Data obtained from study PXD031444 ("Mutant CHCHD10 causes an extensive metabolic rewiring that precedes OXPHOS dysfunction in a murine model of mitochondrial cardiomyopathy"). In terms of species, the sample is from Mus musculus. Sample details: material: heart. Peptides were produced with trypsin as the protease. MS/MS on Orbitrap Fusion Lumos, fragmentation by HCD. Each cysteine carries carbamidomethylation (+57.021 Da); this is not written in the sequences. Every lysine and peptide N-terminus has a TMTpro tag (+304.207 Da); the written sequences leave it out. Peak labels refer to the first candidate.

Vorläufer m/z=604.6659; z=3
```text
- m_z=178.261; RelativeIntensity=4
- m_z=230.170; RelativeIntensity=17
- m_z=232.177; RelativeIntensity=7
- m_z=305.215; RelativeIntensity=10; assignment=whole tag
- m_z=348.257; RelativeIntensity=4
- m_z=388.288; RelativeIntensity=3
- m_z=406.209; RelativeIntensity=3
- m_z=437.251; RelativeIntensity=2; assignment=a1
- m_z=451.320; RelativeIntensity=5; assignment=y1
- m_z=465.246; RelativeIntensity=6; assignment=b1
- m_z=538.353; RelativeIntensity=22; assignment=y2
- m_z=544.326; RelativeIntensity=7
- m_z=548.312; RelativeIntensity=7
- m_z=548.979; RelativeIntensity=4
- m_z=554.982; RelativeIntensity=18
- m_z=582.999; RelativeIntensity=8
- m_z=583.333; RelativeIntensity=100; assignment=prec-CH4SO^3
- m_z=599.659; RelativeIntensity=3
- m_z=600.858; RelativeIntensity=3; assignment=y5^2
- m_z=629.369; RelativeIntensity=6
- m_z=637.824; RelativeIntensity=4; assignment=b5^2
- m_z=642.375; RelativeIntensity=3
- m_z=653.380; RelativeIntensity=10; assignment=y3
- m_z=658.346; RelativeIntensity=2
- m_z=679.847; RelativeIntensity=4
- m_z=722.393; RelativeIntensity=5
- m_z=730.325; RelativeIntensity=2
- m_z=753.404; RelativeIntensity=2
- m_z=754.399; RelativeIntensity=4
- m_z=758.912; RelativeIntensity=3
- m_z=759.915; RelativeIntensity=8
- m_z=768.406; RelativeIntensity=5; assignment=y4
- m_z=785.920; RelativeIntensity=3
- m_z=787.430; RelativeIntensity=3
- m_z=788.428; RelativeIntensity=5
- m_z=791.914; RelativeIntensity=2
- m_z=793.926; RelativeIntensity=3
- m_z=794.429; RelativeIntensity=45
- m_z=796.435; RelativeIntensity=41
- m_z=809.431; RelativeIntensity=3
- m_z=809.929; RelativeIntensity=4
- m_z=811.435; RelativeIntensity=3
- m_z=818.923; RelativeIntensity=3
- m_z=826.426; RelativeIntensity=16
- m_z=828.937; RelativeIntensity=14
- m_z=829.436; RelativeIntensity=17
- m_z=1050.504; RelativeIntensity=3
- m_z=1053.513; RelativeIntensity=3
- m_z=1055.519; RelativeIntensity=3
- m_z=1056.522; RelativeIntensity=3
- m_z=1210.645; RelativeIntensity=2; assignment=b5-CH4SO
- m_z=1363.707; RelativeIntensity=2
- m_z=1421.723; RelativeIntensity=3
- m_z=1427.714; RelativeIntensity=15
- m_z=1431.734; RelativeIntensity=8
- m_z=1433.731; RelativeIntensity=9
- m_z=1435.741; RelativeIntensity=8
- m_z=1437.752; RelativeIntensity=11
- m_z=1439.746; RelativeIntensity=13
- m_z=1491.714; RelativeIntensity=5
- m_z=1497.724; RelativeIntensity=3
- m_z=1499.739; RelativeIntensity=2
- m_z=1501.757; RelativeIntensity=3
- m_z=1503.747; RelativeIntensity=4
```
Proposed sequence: CM(+15.99)KDDSK
Assignment confidence: fairly confident
Modifications: oxidation on M2; Chemical formula: C57[13C]21H133N13[15N]6O24S2; Monoisotopic mass: 1810.9739 Da; Taxon: Mus musculus